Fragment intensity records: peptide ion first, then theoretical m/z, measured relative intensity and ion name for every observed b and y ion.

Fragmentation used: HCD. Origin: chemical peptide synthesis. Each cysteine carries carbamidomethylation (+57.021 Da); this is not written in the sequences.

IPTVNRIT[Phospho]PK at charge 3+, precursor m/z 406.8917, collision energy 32
mz 147.113 abund 54 "y1"
mz 211.144 abund 7 "b2"
mz 244.166 abund 100 "y2"
mz 341.206 abund 3 "b6^2+"
mz 425.180 abund 4 "y3"
mz 454.242 abund 6 "y7^2+"
mz 553.292 abund 16 "y9^2+"
mz 681.404 abund 9 "b6"
mz 808.408 abund 4 "y6"
mz 907.476 abund 3 "y7"
mz 1008.524 abund 5 "y8"

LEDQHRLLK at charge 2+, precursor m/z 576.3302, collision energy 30
mz 147.113 abund 60 "y1"
mz 243.134 abund 50 "b2"
mz 260.197 abund 30 "y2"
mz 358.161 abund 20 "b3"
mz 373.281 abund 10 "y3"
mz 390.193 abund 30 "b6^2+"
mz 397.753 abund 40 "y6^2+"
mz 446.735 abund 80 "b7^2+"
mz 455.267 abund 100 "y7^2+"
mz 503.277 abund 80 "b8^2+"
mz 519.788 abund 80 "y8^2+"
mz 529.382 abund 30 "y4"
mz 623.278 abund 10 "b5"
mz 666.441 abund 50 "y5"
mz 779.379 abund 30 "b6"
mz 794.500 abund 30 "y6"
mz 892.464 abund 40 "b7"
mz 909.526 abund 80 "y7"
mz 1005.548 abund 40 "b8"
mz 1038.569 abund 20 "y8"

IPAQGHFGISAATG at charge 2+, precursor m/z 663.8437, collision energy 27
mz 177.087 abund 96 "y2"
mz 211.144 abund 35 "b2"
mz 248.124 abund 22 "y3"
mz 282.181 abund 12 "b3"
mz 404.709 abund 15 "b8^2+"
mz 406.193 abund 8 "y5"
mz 410.240 abund 12 "b4"
mz 461.251 abund 39 "b9^2+"
mz 504.767 abund 65 "b10^2+"
mz 540.285 abund 100 "b11^2+"
mz 575.804 abund 85 "b12^2+"
mz 576.299 abund 69 "y7"
mz 604.320 abund 26 "b6"
mz 607.302 abund 41 "y13^2+"
mz 626.328 abund 38 "b13^2+"
mz 723.367 abund 13 "y8"
mz 751.389 abund 18 "b7"
mz 808.410 abund 42 "b8"
mz 921.494 abund 40 "b9"
mz 1008.526 abund 12 "b10"
mz 1079.563 abund 29 "b11"
mz 1116.543 abund 15 "y12"
mz 1150.600 abund 44 "b12"

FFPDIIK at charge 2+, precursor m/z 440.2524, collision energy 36
mz 147.113 abund 52 "y1"
mz 260.197 abund 66 "y2"
mz 293.184 abund 18 "y5^2+"
mz 295.144 abund 6 "b2"
mz 373.281 abund 36 "y3"
mz 488.308 abund 32 "y4"
mz 585.361 abund 100 "y5"
mz 732.429 abund 6 "y6"

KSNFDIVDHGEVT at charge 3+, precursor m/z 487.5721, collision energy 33
mz 110.071 abund 21 "imm. H"
mz 120.066 abund 100 "y1"
mz 216.134 abund 4 "b2"
mz 219.134 abund 5 "y2"
mz 330.177 abund 5 "b3"
mz 477.246 abund 4 "b4"
mz 528.759 abund 16 "b9^2+"
mz 542.257 abund 1 "y5"
mz 557.270 abund 35 "b10^2+"
mz 592.273 abund 19 "b5"
mz 621.791 abund 65 "b11^2+"
mz 671.325 abund 5 "b12^2+"
mz 705.357 abund 6 "b6"
mz 756.352 abund 3 "y7"
mz 804.425 abund 2 "b7"
mz 919.452 abund 9 "b8"

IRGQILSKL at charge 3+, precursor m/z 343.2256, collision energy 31
mz 132.102 abund 2 "y1"
mz 228.140 abund 3 "b4^2+"
mz 260.197 abund 37 "y2"
mz 270.192 abund 12 "b2"
mz 327.214 abund 14 "b3"
mz 347.229 abund 46 "y3"
mz 455.272 abund 100 "b4"
mz 460.313 abund 19 "y4"
mz 568.357 abund 18 "b5"

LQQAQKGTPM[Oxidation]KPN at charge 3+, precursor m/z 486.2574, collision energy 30
mz 230.114 abund 100 "y2"
mz 242.150 abund 93 "b2"
mz 301.652 abund 30 "y5^2+"
mz 358.208 abund 23 "y3"
mz 370.208 abund 18 "b3"
mz 441.246 abund 19 "b4"
mz 444.734 abund 14 "y8^2+"
mz 476.764 abund 13 "b9^2+"
mz 508.763 abund 9 "y9^2+"
mz 544.282 abund 49 "y10^2+"
mz 602.297 abund 85 "y5"
mz 608.311 abund 87 "y11^2+"
mz 614.329 abund 17 "b11^2+"
mz 672.340 abund 11 "y12^2+"
mz 760.366 abund 26 "y7"
mz 888.461 abund 14 "y8"

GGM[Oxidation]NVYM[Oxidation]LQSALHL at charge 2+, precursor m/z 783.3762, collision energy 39
mz 115.050 abund 2 "b2"
mz 132.102 abund 1 "y1"
mz 262.086 abund 51 "b3"
mz 269.161 abund 100 "y2"
mz 376.129 abund 17 "b4"
mz 382.245 abund 16 "y3"
mz 453.282 abund 10 "y4"
mz 475.197 abund 10 "b5"
mz 540.314 abund 18 "y5"
mz 668.373 abund 8 "y6"
mz 781.457 abund 8 "y7"
mz 928.492 abund 3 "y8"
mz 1091.555 abund 7 "y9"

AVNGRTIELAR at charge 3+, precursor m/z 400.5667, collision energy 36
mz 171.113 abund 16 "b2"
mz 175.119 abund 82 "y1"
mz 246.156 abund 10 "y2"
mz 359.240 abund 29 "y3"
mz 458.272 abund 16 "y8^2+"
mz 488.283 abund 31 "y4"
mz 498.278 abund 12 "b5"
mz 515.294 abund 100 "y9^2+"
mz 564.828 abund 14 "y10^2+"
mz 601.367 abund 26 "y5"
mz 702.414 abund 40 "y6"

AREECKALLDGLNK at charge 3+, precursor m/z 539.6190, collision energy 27
mz 147.113 abund 25 "y1"
mz 261.156 abund 19 "y2"
mz 387.682 abund 31 "b6^2+"
mz 423.200 abund 100 "b7^2+"
mz 431.261 abund 44 "y4"
mz 479.742 abund 88 "b8^2+"
mz 486.231 abund 44 "b4"
mz 486.298 abund 6 "y9^2+"
mz 536.284 abund 44 "b9^2+"
mz 546.288 abund 69 "y5"
mz 566.313 abund 44 "y10^2+"
mz 593.798 abund 56 "b10^2+"
mz 622.309 abund 19 "b11^2+"
mz 646.261 abund 69 "b5"
mz 659.372 abund 100 "y6"
mz 678.851 abund 25 "b12^2+"
mz 735.872 abund 25 "b13^2+"
mz 772.456 abund 81 "y7"
mz 774.356 abund 38 "b6"
mz 843.493 abund 56 "y8"

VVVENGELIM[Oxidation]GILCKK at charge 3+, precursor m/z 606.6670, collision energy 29
mz 147.113 abund 13 "y1"
mz 199.144 abund 46 "b2"
mz 275.208 abund 3 "y2"
mz 298.213 abund 3 "b3"
mz 435.238 abund 7 "y3"
mz 546.319 abund 2 "y9^2+"
mz 548.323 abund 10 "y4"
mz 639.351 abund 8 "y11^2+"
mz 696.373 abund 29 "y12^2+"
mz 718.428 abund 13 "y6"
mz 727.362 abund 2 "b7"
mz 760.894 abund 31 "y13^2+"
mz 810.428 abund 100 "y14^2+"
mz 859.963 abund 13 "y15^2+"
mz 865.463 abund 16 "y7"
mz 978.547 abund 12 "y8"
mz 1091.632 abund 7 "y9"
mz 1277.696 abund 2 "y11"